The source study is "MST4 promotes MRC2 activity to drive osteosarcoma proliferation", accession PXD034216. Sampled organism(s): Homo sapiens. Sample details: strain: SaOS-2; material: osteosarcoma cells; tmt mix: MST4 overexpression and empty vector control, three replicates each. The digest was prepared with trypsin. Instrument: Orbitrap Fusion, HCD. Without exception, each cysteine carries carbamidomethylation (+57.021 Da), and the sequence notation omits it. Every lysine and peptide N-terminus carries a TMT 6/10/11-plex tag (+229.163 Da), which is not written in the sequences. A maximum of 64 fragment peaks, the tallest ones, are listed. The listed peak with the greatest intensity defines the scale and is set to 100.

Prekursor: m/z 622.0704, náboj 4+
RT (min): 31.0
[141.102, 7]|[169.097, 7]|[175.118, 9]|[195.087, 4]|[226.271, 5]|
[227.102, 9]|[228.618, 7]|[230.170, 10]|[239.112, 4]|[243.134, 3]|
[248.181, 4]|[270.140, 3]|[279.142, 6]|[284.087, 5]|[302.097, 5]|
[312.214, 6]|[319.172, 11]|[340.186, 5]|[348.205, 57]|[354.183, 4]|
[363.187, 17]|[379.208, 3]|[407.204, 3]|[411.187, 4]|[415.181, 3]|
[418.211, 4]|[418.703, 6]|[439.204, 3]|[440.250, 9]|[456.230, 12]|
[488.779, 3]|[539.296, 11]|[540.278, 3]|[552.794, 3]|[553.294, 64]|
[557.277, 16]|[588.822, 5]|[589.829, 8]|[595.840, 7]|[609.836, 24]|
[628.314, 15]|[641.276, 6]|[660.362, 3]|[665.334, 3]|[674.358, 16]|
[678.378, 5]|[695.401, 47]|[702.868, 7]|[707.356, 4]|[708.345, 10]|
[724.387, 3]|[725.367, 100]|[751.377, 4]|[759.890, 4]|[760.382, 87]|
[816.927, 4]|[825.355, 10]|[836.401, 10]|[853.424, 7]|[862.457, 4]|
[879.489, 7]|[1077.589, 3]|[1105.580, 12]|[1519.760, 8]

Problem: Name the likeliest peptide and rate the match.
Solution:
* PRPDPSPEIEGDLQPATHGSR | 99%

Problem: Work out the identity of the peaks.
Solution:
141.102,int(PA-CO)
169.097,int(PA)
175.118,y1
195.087,int(HG)
227.102,int(PE)
228.618,y4++
230.170,whole tag
239.112,int(TH)
243.134,int(EI)
270.140,y5-H2O++
279.142,y5++
284.087,int(EGD-H2O)
302.097,int(EGD)
319.172,y3
340.186,int(PEI)
348.205,b4++
354.183,y7-H2O++
363.187,y7++
407.204,int(PATH)
411.187,int(PSPE)
415.181,int(IEGD)
418.211,y8-H2O++
418.703,y8-NH3++
439.204,y4-NH3
440.250,b6++
456.230,y4
553.294,b8++
557.277,y5
609.836,b9++
628.314,y6
641.276,int(PEIEGD)
674.358,b10++
678.378,b4-NH3
695.401,b4
702.868,b11++
707.356,y7-H2O
708.345,y7-NH3
725.367,y7
751.377,b12-H2O++
760.382,b12++
816.927,b13++
836.401,y8-NH3
853.424,y8
862.457,b6-NH3
879.489,b6
1077.589,a8
1105.580,b8
1519.760,b12

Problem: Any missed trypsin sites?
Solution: There are none.

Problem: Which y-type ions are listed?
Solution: y1, y3, y4, y5, y6, y7 and y8.

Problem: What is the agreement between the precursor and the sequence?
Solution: The theoretical m/z is 622.0713, which gives an error of -1.4 ppm.